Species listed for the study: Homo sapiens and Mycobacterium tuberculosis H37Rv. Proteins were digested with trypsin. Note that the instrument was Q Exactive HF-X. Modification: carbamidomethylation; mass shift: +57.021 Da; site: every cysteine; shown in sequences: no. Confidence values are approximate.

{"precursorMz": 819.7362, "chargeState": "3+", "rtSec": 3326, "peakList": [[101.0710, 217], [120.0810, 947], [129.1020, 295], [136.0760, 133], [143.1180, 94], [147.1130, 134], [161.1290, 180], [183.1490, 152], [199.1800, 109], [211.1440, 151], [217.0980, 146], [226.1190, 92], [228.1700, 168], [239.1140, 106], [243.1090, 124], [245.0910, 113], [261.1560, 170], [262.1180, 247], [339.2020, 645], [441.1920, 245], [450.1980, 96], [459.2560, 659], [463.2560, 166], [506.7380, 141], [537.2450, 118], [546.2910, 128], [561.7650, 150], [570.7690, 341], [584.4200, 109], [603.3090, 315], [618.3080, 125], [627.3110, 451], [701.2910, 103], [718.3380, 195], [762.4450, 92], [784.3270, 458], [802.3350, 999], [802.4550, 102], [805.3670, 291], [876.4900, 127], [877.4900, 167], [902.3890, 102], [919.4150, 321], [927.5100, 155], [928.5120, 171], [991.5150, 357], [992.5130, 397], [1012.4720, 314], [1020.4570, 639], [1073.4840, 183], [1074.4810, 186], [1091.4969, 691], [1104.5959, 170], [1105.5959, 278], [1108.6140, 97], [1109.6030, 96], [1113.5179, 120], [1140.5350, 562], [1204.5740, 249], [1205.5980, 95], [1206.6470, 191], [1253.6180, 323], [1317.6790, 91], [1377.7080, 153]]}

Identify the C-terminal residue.
K, lysine.

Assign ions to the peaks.
* 147.1130 = y1 +K
* 261.1560 = y3 +GG
* 459.2560 = y5 +PT
* 546.2910 = y6 +S
* 603.3090 = y7 +G
* 718.3380 = y8 +D
* 805.3670 = y9 +S
* 919.4150 = y10 +N
* 1020.4570 = y11 +T
* 1091.4969 = y12 +A
* 1204.5740 = y13 +L
* 1317.6790 = y14 +L
* 239.1140 = b2 +HT
* 701.2910 = b6
* 802.3350 = b7 +T
* 450.1980 = b8^2+ +P
* 1012.4720 = b9 +L
* 506.7380 = b9^2+
* 1140.5350 = b10 +Q
* 570.7690 = b10^2+
* 1253.6180 = b11 +L
* 627.3110 = b11^2+
* 129.1020 = y1-H2O
* 902.3890 = y10-NH3
* 1073.4840 = y12-H2O
* 1074.4810 = y12-NH3
* 537.2450 = y12-H2O^2+
* 784.3270 = b7-H2O
* 441.1920 = b8-H2O^2+
* 561.7650 = b10-H2O^2+
* 618.3080 = b11-H2O^2+
* 183.1490 = internal PL-CO
* 211.1440 = internal PL
* 339.2020 = internal PLQ
* 101.0710 = Imm-Q
* 120.0810 = Imm-F

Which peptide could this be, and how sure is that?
{"HTGEEFTPLQLLATNSDGSPTGGK": "99%"}

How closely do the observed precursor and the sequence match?
The calculated m/z comes out at 819.7346, for an error of +2.0 ppm.

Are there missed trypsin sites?
None were missed.